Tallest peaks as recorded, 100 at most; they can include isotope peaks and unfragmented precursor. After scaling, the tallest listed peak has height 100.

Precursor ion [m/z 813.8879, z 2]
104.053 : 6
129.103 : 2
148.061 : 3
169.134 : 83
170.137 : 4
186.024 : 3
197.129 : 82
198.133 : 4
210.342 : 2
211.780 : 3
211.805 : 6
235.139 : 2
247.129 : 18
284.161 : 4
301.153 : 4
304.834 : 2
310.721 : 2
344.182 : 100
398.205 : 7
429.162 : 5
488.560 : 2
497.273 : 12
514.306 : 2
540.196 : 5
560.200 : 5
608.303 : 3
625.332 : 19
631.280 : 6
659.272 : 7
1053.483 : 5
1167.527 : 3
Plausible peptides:
1) PVSNVQPTDDMVPVE - high, 99%
PTMs: none | Chemical formula: C69H111N17O26S | Precursor mass error: +0.3 ppm | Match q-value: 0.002 | Protein match: DNA-directed RNA polymerase subunit beta' (rpoC, P37871) | Location: 1185-1199 | Protein's organism: Bacillus subtilis | Order taken from the database: P1-V2, P7-D10, M11-V12
Explained peaks: y1 (148.061), y2 (247.129), y3 (344.182), b2 (197.129), b3 (284.161), b4 (398.205), b5 (497.273), b6 (625.332), b10 (1053.483), b6-NH3 (608.303), a2 (169.134), internal VSN (301.153), internal PTDD (429.162), internal PTDDM (560.200), internal PTDDMV (659.272), imm. M (104.053), a2+i (170.137), b2+i (198.133)

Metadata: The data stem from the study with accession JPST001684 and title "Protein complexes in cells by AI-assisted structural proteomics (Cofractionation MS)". Origin (species): Bacillus subtilis subsp. subtilis str. 168. The study maps protein–protein interactions in Bacillus subtilis by combining in-cell crosslinking MS, co-fractionation MS and AlphaFold-Multimer structure prediction. In this co-fractionation dataset, lysates of cells crosslinked in vivo with DSSO and of untreated cells (three replicates each) were separated by size exclusion chromatography and fractions analysed by label-free LC-MS/MS to compare co-elution profiles. Conditions of this sample: strain: 168. Digestion was done with trypsin. MS/MS acquired on Q Exactive.